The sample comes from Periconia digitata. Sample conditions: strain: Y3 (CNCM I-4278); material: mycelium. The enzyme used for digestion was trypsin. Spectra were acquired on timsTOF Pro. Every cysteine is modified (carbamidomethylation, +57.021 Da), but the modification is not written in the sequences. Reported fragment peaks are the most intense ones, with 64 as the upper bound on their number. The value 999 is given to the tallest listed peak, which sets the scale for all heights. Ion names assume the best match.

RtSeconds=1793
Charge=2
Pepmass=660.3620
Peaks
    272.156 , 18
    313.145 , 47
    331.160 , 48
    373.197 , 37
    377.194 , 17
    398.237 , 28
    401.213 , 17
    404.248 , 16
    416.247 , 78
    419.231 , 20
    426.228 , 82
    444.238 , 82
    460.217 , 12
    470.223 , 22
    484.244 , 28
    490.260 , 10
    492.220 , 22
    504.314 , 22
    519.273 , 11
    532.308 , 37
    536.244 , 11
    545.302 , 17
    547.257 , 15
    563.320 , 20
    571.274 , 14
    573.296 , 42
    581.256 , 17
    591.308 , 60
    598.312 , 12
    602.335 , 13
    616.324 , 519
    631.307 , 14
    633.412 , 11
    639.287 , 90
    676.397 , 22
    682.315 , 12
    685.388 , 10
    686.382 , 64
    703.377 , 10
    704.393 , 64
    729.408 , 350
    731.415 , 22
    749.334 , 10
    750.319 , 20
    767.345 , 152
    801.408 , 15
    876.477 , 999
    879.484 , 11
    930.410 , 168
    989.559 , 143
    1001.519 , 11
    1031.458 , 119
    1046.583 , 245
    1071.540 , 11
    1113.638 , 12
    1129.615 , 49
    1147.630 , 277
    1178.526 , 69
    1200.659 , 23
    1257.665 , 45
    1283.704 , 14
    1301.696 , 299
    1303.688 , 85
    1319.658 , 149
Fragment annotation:
m/z 404.248: y4+
m/z 519.273: y5+
m/z 616.324: y6+
m/z 729.408: y7+
m/z 876.477: y8+
m/z 989.559: y9+
m/z 1046.583: y10+
m/z 1147.630: y11+
m/z 331.160: b4+
m/z 444.238: b5+
m/z 591.308: b6+
m/z 704.393: b7+
m/z 598.312: y6-H2O+
m/z 1129.615: y11-H2O+
m/z 1200.659: y12-H2O+
m/z 313.145: b4-H2O+
m/z 426.228: b5-H2O+
m/z 573.296: b6-H2O+
m/z 686.382: b7-H2O+
m/z 416.247: a5+
m/z 676.397: a7+
m/z 272.156: TGI internal
m/z 470.223: PDSAV internal
Sequence: TATGIFLPDSAVK - very strong
Chemical formula: C60H98N14O19
Protein: 20 kDa chaperonin, chloroplastic (PDIGIT_LOCUS1107, A0A9W4XGW3)
Location: 28-40
Organism: Periconia digitata
Observed mass: 1318.709 Da
Probable second peptide in the scan: AAFTYQFDAMR (2+, m/z 660.80): y3+ 377.194, y4+ 492.220, y5+ 639.287, b6+ 682.315, y6+ 767.345, y7+ 930.410, y8+ 1031.458, y9+ 1178.526